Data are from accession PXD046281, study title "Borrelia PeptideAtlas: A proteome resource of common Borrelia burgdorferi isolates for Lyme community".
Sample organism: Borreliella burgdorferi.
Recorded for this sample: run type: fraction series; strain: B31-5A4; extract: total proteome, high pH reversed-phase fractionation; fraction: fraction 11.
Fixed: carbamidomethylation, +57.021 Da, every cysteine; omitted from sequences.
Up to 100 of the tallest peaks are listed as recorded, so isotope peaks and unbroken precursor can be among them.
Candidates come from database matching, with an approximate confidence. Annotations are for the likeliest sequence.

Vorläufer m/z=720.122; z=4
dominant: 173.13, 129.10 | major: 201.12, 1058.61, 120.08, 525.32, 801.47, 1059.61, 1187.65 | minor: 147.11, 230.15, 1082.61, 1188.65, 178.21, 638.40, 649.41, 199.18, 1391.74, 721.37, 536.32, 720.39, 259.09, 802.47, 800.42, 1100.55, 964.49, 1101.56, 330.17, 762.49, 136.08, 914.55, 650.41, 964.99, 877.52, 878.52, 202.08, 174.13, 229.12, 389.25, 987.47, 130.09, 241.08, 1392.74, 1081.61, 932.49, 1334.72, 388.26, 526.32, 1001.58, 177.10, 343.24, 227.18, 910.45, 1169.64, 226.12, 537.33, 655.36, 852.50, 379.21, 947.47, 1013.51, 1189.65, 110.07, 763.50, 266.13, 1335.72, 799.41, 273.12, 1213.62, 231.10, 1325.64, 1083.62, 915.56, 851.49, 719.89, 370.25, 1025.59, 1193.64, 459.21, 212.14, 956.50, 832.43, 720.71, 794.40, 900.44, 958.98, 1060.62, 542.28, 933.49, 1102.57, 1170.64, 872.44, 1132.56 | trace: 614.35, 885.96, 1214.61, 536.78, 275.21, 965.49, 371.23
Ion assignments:
imm(H): 110.07
imm(F): 120.08
y1-18: 129.10
y1-17: 130.09
imm(Y): 136.08
y1: 147.11
a2: 173.13
a2 M+1: 174.13
internal II-28: 199.18
b2: 201.12
internal SN: 202.08
internal II: 227.18
internal EE-28: 231.10
internal EE-18: 241.08
internal EE: 259.09
internal HQ: 266.13
internal SNA: 273.12
b3: 330.17
y3-18: 370.25
y3-17: 371.23
internal IHQ: 379.21
y3: 388.26
b4: 459.21
y4: 525.32
y4 M+1: 526.32
internal YIHQ: 542.28
y5: 638.40
y6: 801.47
y6 M+1: 802.47
y15(2+): 832.43
y7: 914.55
y7 M+1: 915.56
b8: 987.47
y8: 1001.58
y9: 1058.61
y9 M+1: 1059.61
y9 M+2: 1060.62
b9: 1100.55
b9 M+1: 1101.56
b9 M+2: 1102.57
y10-18: 1169.64
y10-18 M+1: 1170.64
y10: 1187.65
y10 M+1: 1188.65
y10 M+2: 1189.65
b10: 1213.62
b10 M+1: 1214.61
y11: 1334.72
y11 M+1: 1335.72
y12: 1391.74
y12 M+1: 1392.74
Sequence: SLEEPM[Oxidation]RQIISNAGFEGSIYIHQIK selected as M+1
Confidence: 90%
Modifications: oxidation on M6
Bonds covered: 17 of 24